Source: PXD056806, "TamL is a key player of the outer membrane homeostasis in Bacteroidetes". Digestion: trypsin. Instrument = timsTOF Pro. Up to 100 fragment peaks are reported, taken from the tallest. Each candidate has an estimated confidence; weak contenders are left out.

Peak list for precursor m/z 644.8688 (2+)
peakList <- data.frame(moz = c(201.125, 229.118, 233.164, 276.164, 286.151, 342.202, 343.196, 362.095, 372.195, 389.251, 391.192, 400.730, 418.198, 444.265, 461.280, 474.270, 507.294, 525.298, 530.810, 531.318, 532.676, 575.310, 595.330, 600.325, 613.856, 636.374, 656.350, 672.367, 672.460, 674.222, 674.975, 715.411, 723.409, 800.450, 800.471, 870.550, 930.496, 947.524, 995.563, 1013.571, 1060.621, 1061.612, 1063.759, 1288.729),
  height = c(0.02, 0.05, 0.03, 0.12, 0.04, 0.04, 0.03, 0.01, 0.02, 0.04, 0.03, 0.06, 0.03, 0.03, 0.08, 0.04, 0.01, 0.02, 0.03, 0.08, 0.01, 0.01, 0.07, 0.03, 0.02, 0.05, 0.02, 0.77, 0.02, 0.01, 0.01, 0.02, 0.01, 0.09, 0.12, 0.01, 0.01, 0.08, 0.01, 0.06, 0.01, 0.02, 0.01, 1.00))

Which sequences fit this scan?
VEIFKPAIDTR
Assignment confidence: confident, 99%

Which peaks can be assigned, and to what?
  201.125 a2
  229.118 b2
  276.164 y2
  342.202 b3
  391.192 y3
  400.730 y7++
  474.270 y8++
  507.294 b9++
  530.810 y9++
  575.310 y5
  595.330 y10++
  672.367 y6
  800.471 y7
  930.496 y8-NH3
  947.524 y8
  995.563 b9-H2O
  1013.571 b9
  1060.621 y9
  1288.729 p

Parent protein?
Thymidine kinase (tdk, A5FME9), residues 45 to 55.